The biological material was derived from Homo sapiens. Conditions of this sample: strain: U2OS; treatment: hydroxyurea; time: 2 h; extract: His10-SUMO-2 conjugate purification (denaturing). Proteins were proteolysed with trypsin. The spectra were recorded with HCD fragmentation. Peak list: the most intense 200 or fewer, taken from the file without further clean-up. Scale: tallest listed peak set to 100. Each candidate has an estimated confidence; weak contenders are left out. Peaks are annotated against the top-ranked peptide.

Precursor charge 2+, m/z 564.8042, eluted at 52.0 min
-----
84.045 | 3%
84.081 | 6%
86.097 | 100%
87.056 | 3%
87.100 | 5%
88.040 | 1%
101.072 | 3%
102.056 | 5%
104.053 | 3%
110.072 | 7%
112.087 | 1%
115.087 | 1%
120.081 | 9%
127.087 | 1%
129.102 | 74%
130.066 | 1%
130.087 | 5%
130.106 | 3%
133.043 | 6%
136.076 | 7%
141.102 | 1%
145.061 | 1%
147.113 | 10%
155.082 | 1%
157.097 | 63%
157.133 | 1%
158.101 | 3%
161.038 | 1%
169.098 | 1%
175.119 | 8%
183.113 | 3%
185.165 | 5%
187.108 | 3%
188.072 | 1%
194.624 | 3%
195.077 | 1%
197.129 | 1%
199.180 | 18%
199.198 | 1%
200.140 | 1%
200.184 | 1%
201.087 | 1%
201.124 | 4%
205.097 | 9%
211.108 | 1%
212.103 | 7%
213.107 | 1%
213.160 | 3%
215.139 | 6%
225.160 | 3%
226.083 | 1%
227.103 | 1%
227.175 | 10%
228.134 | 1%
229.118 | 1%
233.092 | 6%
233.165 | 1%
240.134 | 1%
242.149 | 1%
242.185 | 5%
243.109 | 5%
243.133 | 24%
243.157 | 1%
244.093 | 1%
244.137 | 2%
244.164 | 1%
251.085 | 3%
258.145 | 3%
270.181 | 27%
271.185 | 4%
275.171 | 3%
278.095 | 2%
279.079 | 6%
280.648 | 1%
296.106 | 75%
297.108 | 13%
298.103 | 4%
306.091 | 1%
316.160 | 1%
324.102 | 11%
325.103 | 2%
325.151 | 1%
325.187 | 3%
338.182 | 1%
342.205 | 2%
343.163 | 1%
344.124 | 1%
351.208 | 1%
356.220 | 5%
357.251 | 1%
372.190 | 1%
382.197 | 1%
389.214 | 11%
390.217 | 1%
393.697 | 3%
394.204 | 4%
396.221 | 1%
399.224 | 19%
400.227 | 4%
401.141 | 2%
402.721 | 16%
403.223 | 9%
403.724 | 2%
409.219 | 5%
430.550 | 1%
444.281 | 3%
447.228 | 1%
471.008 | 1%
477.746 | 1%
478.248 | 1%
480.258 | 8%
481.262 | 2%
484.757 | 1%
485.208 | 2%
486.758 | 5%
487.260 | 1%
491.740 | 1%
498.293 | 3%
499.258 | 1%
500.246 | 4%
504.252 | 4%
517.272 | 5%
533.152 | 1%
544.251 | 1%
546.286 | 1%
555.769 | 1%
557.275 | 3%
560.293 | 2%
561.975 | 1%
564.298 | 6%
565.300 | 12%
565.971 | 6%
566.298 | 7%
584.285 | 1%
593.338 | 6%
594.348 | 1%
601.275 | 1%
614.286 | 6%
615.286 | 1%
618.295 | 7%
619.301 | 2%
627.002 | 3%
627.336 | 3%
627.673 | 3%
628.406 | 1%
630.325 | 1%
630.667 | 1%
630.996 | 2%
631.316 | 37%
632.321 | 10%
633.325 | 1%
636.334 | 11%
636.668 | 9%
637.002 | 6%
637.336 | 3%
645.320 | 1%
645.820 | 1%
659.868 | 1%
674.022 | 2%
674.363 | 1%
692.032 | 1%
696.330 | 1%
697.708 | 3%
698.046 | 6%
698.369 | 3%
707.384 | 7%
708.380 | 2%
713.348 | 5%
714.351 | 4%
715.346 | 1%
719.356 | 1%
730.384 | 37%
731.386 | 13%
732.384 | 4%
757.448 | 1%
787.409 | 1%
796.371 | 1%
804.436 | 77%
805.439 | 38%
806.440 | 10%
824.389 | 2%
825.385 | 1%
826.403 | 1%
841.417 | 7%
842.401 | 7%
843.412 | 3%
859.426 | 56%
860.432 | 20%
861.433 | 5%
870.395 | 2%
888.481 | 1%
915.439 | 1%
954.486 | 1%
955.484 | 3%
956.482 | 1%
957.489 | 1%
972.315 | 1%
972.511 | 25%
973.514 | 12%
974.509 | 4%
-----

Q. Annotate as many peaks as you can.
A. 147.113 (y1 +K) | 275.171 (y2 +Q) | 389.214 (y3 +N) | 517.272 (y4 +Q) | 631.316 (y5 +N) | 316.160 (y5++) | 730.384 (y6 +V) | 859.426 (y7 +E) | 972.511 (y8 +I) | 486.758 (y8++) | 157.097 (b1 +[Carbamyl]-I) | 270.181 (b2 +I) | 399.224 (b3 +E) | 498.293 (b4 +V) | 130.087 (y1-NH3) | 258.145 (y2-NH3) | 372.190 (y3-NH3) | 499.258 (y4-H2O) | 500.246 (y4-NH3) | 614.286 (y5-NH3) | 841.417 (y7-H2O) | 842.401 (y7-NH3) | 955.484 (y8-NH3) | 478.248 (y8-NH3++) | 129.102 (a1) | 242.185 (a2) | 201.124 (EV-CO internal) | 211.108 (EV-H2O internal) | 215.139 (IE-CO internal) | 229.118 (EV internal) | 243.109 (NQ internal) | 243.133 (IE internal) | 325.151 (EVN-H2O internal) | 342.205 (IEV internal) | 343.163 (EVN internal) | 485.208 (NQNQ internal) | 84.045 (E-H2O immonium) | 84.081 (K-NH3 immonium) | 86.097 (L/I immonium) | 87.056 (N immonium) | 101.072 (Q immonium) | 102.056 (E immonium) | 87.100 (L/I immonium isotope) | 130.106 (a1 isotope) | 158.101 (b1 isotope) | 244.137 (IE internal isotope) | 271.185 (b2 isotope) | 390.217 (y3 isotope) | 400.227 (b3 isotope) | 487.260 (y8++ isotope) | 615.286 (y5-NH3 isotope) | 632.321 (y5 isotope) | 633.325 (y5 2nd isotope) | 731.386 (y6 isotope) | 732.384 (y6 2nd isotope) | 860.432 (y7 isotope) | 861.433 (y7 2nd isotope) | 956.482 (y8-NH3 isotope) | 957.489 (y8-NH3 2nd isotope) | 973.514 (y8 isotope) | 974.509 (y8 2nd isotope)

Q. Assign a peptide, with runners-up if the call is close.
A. [Carbamyl]-IIEVNQNQK, near certain, 99%

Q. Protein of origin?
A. Transcription intermediary factor 1-alpha (TRIM24, O15164), residues 295 to 303.

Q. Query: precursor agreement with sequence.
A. We calculate m/z 564.8040, so the error is +0.3 ppm.

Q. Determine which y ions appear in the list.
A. y1, y2, y3, y4, y5, y6, y7 and y8.

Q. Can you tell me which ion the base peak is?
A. m/z 86.097 is identified as L/I immonium, representing the immonium ion of leucine or isoleucine.